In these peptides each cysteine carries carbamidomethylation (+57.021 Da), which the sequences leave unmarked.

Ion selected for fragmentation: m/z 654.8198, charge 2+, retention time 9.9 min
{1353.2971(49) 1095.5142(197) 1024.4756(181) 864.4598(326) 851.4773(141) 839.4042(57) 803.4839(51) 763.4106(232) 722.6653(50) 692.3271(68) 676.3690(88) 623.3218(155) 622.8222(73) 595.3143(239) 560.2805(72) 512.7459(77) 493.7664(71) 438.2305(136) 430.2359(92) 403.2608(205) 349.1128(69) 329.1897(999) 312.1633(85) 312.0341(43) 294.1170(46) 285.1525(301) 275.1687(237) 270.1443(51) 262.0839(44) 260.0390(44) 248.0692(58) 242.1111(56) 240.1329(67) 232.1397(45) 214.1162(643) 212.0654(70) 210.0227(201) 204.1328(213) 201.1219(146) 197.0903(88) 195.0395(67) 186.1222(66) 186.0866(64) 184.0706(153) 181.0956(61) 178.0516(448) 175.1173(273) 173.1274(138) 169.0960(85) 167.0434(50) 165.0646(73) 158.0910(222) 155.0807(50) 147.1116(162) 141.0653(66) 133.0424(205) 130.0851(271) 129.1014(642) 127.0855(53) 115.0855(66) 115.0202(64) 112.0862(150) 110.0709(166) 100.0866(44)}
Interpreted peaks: y1+ (147.1116), y2+ (204.1328), y3+ (275.1687), y4+ (403.2608), y6+ (676.3690), y7+ (763.4106), y8+ (864.4598), y9+ (1024.4756), y9++ (512.7459), y10+ (1095.5142), b2+ (214.1162), b3+ (285.1525), y1-H2O+ (129.1014), y1-NH3+ (130.0851), b2-NH3+ (197.0903), a2+ (186.1222), internal-CTS (349.1128), imm(C(cam)) (133.0424)
First choice: VNACTSCIKAGK [firm]
Formula: C52H93N17O18S2
Theoretical neutral mass: 1307.6326 Da
Protein match: Large ribosomal subunit protein bL28A (rpmB1, Q9ZBR5)
Protein positions: 47-58
Organism: Streptomyces coelicolor
Precursor neutral mass: 1307.625 Da

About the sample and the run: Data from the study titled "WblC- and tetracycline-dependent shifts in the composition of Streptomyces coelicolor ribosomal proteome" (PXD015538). The biological material was derived from Streptomyces coelicolor A3(2). Sample conditions: strain: A3(2); material: 70S ribosome fraction; genotype: wblC deletion mutant; treatment: tetracycline; dose: 0.25 µg/ml; time: 2 h. The peptides come from proteins digested with trypsin. Recorded with HCD fragmentation (instrument: Q Exactive).